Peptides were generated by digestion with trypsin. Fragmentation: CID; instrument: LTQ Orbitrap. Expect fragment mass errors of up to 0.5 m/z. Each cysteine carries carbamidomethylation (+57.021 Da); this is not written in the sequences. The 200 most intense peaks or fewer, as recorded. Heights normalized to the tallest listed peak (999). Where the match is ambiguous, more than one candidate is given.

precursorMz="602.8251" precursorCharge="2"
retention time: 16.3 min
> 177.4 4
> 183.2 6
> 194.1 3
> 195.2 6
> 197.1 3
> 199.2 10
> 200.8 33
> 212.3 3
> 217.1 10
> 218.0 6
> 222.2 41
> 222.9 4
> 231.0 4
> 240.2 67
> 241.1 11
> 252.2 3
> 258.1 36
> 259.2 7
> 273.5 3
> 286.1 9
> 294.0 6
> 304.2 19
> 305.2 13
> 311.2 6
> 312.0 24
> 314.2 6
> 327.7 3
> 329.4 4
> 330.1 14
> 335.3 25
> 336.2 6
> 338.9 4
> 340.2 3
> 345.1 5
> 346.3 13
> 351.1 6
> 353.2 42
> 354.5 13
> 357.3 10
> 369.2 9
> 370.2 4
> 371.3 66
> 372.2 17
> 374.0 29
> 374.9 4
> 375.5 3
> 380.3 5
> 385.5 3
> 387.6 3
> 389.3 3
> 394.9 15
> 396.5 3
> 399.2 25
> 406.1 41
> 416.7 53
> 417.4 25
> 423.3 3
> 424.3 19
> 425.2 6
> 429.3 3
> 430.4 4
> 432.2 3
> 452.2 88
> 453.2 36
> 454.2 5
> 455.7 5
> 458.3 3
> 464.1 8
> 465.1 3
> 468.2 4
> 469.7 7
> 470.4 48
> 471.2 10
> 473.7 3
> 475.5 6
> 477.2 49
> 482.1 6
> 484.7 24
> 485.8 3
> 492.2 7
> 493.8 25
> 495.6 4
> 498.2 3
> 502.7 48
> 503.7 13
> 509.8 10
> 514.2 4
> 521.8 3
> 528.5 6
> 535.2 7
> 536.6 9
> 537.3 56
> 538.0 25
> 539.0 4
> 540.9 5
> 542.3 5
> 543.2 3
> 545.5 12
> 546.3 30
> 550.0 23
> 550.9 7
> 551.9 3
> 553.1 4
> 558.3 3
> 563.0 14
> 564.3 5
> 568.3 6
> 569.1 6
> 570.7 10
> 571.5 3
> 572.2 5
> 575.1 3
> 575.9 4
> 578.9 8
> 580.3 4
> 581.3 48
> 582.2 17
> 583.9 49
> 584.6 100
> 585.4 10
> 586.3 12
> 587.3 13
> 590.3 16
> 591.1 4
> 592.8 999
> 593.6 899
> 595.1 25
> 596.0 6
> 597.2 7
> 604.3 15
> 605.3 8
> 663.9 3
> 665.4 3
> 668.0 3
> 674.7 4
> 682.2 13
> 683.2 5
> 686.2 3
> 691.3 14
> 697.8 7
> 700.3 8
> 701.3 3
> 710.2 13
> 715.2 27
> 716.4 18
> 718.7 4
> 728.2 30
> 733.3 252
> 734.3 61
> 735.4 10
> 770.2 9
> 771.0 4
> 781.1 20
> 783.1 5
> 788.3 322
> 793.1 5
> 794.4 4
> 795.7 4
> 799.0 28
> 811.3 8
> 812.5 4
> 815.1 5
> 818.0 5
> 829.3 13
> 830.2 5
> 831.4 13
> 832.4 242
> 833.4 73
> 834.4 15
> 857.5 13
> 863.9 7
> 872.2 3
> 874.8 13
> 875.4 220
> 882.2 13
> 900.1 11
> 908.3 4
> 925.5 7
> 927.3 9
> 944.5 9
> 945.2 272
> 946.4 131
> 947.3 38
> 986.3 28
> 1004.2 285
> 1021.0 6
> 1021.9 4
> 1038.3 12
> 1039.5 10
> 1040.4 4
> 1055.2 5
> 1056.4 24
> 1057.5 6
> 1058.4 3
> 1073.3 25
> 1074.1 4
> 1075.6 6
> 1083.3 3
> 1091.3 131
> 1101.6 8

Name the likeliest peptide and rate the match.
ISESPTLATSAK (0.99)

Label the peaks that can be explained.
788.3 → y8
1004.2 → y10
875.4 → y9
1091.3 → y11
477.2 → y5
502.7 → y10++
406.1 → y4
546.3 → y11++
728.2 → b7
986.3 → y10-H2O
399.2 → b4-H2O
1073.3 → y11-H2O
312.0 → b3-H2O

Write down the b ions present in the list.
b7.

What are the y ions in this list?
y4, y5, y8, y9, y10 and y11.

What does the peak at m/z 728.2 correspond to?
Ion b7 is the peak at m/z 728.2: the first 7 residues (ISESPTL), charge 1+.